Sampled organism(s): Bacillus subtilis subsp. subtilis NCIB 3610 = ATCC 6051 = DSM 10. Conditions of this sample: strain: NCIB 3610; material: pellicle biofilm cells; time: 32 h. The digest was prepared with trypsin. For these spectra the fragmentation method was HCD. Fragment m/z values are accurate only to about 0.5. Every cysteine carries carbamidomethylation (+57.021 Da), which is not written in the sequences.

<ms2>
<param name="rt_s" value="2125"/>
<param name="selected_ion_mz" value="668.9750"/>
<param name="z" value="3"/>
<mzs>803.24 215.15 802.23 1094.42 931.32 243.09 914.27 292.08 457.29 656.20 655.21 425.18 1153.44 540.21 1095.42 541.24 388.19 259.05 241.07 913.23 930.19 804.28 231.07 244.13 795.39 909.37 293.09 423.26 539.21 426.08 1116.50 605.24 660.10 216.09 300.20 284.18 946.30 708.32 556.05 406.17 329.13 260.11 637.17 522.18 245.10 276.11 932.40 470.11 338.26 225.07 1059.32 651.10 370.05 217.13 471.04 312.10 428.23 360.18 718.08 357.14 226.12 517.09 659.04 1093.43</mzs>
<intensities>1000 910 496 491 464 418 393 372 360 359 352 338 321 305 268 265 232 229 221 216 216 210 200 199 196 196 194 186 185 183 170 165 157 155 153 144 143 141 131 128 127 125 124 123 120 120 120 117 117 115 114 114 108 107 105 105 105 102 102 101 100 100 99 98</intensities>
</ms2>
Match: ATEEEESLGLDLTM(ox)HGEK
Posterior probability: 0.90
Modified residues: oxidation on M14
Formula: C82H133N21O35S
Calculated mass: 2003.8994 Da
Bond coverage: 5 of 17
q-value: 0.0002
Source protein: Ammonium transporter (nrgA, Q07429)
Observed mass: 2003.903 Da
Stretches of unproven order: A1-E6, S7-L8, G9-M14, H15-G16
Peak identities: 259.05 y2-NH3 | 930.19 b17(2+) | 1116.50 y10 | 284.18 b3-H2O | 946.30 y8 or b9 | 276.11 y2 | 470.11 y4 | 1059.32 y9 or b10 | 659.04 y12(2+)